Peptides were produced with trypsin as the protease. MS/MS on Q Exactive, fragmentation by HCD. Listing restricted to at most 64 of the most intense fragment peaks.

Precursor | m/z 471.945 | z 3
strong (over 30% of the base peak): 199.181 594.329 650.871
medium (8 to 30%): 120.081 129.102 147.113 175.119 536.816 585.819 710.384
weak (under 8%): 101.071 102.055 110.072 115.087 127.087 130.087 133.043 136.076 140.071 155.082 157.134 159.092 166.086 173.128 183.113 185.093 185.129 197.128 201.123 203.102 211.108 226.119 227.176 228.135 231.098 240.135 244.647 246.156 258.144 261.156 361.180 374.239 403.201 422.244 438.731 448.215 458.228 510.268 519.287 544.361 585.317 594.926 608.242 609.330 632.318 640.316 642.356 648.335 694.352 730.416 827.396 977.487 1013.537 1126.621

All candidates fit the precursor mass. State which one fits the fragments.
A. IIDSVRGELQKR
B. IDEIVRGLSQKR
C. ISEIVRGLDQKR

Select A (IIDSVRGELQKR).

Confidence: 99%
What each peak is: 101.07 [imm Q] | 102.06 [imm E] | 175.12 [y1+] | 199.18 [a2+] | 227.18 [b2+] | 536.82 [y9++] | 544.36 [y4+] | 585.82 [y10-NH3++] | 594.33 [y10++] | 642.36 [y11-NH3++] | 650.87 [y11++] | 730.42 [y6+]